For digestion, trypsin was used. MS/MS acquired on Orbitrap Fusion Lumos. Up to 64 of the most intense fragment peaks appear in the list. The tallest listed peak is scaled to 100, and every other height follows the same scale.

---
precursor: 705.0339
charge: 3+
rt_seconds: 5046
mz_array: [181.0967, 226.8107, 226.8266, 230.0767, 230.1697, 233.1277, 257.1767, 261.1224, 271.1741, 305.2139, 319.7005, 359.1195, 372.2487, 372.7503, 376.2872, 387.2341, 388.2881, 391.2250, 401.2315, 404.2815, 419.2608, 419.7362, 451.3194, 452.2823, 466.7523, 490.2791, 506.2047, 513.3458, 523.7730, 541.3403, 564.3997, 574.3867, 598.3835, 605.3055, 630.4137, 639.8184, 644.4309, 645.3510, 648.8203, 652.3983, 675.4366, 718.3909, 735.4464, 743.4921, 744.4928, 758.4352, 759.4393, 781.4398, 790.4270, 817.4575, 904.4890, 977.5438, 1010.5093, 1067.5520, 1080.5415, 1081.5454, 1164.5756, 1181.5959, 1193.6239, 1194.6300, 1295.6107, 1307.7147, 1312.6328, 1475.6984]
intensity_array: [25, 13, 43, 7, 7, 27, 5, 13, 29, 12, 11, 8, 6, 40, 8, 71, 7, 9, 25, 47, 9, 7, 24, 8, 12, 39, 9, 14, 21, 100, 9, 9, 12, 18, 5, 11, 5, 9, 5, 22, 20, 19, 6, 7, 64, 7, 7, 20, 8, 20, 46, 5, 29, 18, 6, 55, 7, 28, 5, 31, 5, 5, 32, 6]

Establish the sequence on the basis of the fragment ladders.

A neutral mass of 2112.080 Da follows from the precursor at m/z 705.0339 with charge 3+.

Series: y; read from: C-terminus; start: water plus a proton (19.018):
y ion 490.2791: +471.2613 = a gap (residues unknown)
y ion 605.3055: +115.0264 = D
y ion 718.3909: +113.0854 = L/I
y ion 817.4575: +99.0666 = V
y ion 904.4890: +87.0315 = S
y ion 1067.5520: +163.0630 = Y
y ion 1181.5959: +114.0439 = N
y ion 1312.6328: +131.0369 = M
y ion 1475.6984: +163.0656 = Y
From: last y ion; to: whole peptide (MH+); difference: 637.39 = a gap (residues unknown)

b ladder (N-terminus first), start = proton (1.007):
b1 404.2815: +403.2742 = V with the terminal +304.21
b2 541.3403: +137.0588 = H

Between the cleavages of b 541.3403 and y 1475.6984, by the precursor mass: 97.06 = P

Putting the steps together: (+304.21)-VHPYMNYSVLD<471.2613>. This is not a full sequence. Leu and Ile weigh the same, so both are written L.

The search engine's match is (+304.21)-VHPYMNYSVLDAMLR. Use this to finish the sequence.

AMLR weighs 471.263, for the gap of 471.2613.
Calculated mass 2112.082 Da; observed 2112.080 Da.

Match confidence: 99%
Peak assignments: 233.13: internal-PY-CO; 261.12: internal-PY; 271.17: b2++; 305.21: whole tag; 319.70: b3++; 376.29: a1; 401.23: b4++; 404.28: b1; 466.75: b5++; 490.28: y4; 506.20: internal-PYMN; 513.35: a2; 523.77: b6++; 541.34: b2; 605.31: y5; 639.82: b8-H2O++; 648.82: b8++; 718.39: y6; 817.46: y7; 904.49: y8; 1067.55: y9; 1164.58: y10-NH3; 1181.60: y10; 1295.61: y11-NH3; 1312.63: y11; 1475.70: y12